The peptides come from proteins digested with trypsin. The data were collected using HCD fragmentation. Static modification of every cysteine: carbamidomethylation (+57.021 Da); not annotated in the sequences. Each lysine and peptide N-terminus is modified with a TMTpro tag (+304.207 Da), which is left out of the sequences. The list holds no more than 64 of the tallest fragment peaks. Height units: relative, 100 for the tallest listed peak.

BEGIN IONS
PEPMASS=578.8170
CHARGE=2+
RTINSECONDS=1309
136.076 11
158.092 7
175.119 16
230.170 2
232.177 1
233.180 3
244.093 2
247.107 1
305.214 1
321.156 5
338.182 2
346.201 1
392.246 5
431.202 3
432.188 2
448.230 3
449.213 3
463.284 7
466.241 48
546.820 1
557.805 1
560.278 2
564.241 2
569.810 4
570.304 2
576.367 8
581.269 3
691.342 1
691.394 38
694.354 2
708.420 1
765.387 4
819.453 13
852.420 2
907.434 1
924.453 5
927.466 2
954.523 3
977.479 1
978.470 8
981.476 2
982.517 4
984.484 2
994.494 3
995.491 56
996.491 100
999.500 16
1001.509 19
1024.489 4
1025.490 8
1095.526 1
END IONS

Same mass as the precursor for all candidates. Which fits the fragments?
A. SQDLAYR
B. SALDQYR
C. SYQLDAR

Candidate B, SALDQYR.

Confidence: near certain
Marked peaks:
- y1, 175.119
- y2, 338.182
- y3, 466.241
- y4, 581.269
- y5, 694.354
- y6, 765.387
- b1, 392.246
- b2, 463.284
- b3, 576.367
- b4, 691.394
- b5, 819.453
- b6, 982.517
- y1-NH3, 158.092
- y2-NH3, 321.156
- y3-H2O, 448.230
- y3-NH3, 449.213
- y4-NH3, 564.241
- a6, 954.523
- precursor-H2O(2+), 569.810
- precursor-NH3(2+), 570.304
- DQ internal, 244.093
- imm. Y, 136.076
- tag ion, 305.214